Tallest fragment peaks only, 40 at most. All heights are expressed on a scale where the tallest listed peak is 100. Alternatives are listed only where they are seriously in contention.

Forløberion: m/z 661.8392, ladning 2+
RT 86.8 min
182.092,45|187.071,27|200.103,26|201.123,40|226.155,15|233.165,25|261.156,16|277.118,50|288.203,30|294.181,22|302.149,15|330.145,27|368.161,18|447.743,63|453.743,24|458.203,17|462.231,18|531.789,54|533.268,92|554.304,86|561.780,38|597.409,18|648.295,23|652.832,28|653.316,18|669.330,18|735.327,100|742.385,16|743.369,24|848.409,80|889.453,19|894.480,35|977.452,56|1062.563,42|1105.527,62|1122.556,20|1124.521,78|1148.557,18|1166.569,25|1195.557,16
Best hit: SISEFEEAVRR
Confidence: 0.90
Error: +0.9 ppm
Backbone bonds with an ion: 3 of 10
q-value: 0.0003
Source protein: Orotidine-5'-phosphate decarboxylase (pyrF, Q8KG39)
Location: 251-261
Observed mass: 1321.664 Da
Residues the ladder does not order: S1-I2, S3-E4, F5-R10
Interpreted peaks:
| m/z | ion |
|---|---|
| 201.123 | b2 |
| 453.743 | y7(2+) |
| 561.780 | y9(2+) |
| 652.832 | precursor-H2O(2+) |
| 742.385 | y6-NH3 |
| 889.453 | y7-NH3 |
| 1105.527 | y9-NH3 |
| 1122.556 | y9 |
| 1148.557 | b10 |

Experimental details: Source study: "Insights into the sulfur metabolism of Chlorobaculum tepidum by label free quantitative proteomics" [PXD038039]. The analysed material came from Chlorobaculum tepidum TLS. Recorded for this sample: material: whole cell lysate; time: 20 hours post incubation. Digestion enzyme: trypsin. Fragmentation method: HCD.